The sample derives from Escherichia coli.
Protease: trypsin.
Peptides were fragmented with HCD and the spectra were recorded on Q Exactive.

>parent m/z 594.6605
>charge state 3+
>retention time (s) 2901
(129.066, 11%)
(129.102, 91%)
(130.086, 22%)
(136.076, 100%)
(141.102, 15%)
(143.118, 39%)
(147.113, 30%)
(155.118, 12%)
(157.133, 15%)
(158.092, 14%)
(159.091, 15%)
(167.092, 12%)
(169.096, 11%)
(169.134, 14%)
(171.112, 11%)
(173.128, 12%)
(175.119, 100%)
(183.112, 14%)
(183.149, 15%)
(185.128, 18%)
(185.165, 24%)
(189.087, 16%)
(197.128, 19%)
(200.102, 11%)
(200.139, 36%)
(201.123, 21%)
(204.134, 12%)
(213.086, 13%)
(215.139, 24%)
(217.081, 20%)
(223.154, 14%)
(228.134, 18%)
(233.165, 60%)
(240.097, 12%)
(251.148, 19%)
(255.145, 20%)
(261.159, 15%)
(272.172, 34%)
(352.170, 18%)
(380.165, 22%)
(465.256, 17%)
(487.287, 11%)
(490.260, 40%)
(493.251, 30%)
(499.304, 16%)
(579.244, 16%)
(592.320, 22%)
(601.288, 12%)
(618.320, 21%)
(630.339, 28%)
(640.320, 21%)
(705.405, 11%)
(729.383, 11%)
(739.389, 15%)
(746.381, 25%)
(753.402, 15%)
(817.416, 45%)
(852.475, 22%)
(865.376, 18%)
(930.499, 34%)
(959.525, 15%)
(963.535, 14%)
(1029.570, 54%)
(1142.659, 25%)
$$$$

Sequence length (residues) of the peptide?
Residue count: 16.

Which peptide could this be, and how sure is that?
LFGGQHLVIAQQSLDR (99%)

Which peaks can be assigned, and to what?
y1 (175.119); a2 (233.165); y9 (1029.570); y7 (817.416); y4 (490.260); y8 (930.499); y10 (1142.659); y6 (746.381); b8 (852.475); GGQH internal (380.165); b6 (640.320); y5 (618.320); b2 (261.159); b7 (753.402); y1-NH3 (158.092); y5-NH3 (601.288)

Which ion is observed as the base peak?
Assignment for m/z 175.119: y1, i.e. the last residue (R), charge 1+.

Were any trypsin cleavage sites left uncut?
None present.

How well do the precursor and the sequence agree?
The calculated m/z is 594.6601, so the error is +0.7 ppm.

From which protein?
Probable ketoamine kinase YniA (yniA, P58065), residues 267 to 282.